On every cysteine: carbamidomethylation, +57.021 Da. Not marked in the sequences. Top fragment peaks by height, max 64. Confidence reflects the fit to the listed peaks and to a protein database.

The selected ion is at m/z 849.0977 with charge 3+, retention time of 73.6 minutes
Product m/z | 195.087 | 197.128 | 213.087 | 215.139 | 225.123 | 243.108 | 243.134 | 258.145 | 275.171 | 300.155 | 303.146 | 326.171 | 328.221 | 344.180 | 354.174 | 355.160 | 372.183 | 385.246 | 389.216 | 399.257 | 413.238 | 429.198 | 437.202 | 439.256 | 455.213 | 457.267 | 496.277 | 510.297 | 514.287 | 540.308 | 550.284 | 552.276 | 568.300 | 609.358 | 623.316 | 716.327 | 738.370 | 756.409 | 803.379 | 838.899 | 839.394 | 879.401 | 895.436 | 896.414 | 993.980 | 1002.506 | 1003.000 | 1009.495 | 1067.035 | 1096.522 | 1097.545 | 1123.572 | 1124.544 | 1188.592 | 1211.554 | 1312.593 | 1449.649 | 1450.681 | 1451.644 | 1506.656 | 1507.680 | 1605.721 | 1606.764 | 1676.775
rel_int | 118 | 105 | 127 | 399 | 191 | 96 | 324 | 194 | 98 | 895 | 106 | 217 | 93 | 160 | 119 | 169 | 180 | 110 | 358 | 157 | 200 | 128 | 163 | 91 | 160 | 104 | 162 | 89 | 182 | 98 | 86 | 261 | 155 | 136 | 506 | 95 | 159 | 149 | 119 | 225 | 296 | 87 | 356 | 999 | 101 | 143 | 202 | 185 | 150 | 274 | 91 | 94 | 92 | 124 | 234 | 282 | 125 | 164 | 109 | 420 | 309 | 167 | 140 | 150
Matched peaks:
  275.171 y2+
  389.216 y3+
  552.276 y4+
  623.316 y5+
  839.394 y7+
  896.414 y8+
  1009.495 y9+
  1096.522 y10+
  1211.554 y11+
  1312.593 y12+
  1449.649 y13+
  1506.656 y14+
  1605.721 y15+
  803.379 y15++
  1676.775 y16+
  838.899 y16++
  895.436 y17++
  1002.506 y19++
  1067.035 y20++
  1123.572 y21++
  300.155 b3+
  413.238 b4+
  756.409 b7+
  258.145 y2-NH3+
  372.183 y3-NH3+
  879.401 y8-NH3+
  716.327 y13-H2O++
  993.980 y19-NH3++
  385.246 a4+
  195.087 int. GH
  197.128 int. TI-H2O
  215.139 int. TI
  225.123 int. IE-H2O
  243.108 int. NQ
  243.134 int. IE
  326.171 int. LET-H2O
  328.221 int. TII
  344.180 int. LET
  399.257 int. TIIA
  457.267 int. LETI
  1003.000 y19++ M+1
Top candidate: GIELETIIAVGHTDSIGTDAYNQK, 0.99
Mods: none; Monoisotopic mass: 2544.2708 Da; Mass error: +0.2 ppm; Matched intensity: 75%; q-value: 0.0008; Source protein: OmpA family protein (BIZ92_08760, A0A0D6GRI8); Location: 116-139; Measured neutral mass: 2544.271 Da; Stretches of unproven order: G1-E3, T6-I7, T18-D19, Q23-K24

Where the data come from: The study covers Pseudomonas aeruginosa and Achromobacter xylosoxidans. The study examines how interaction with Achromobacter xylosoxidans reduces the virulence of Pseudomonas aeruginosa, using label-free proteomics. Proteins were run briefly into SDS-PAGE, excised as a single band, trypsin-digested, and the peptides analysed label-free by LC-MS/MS on a Q Exactive HF. Protein cleavage by trypsin. MS used: Q Exactive HF.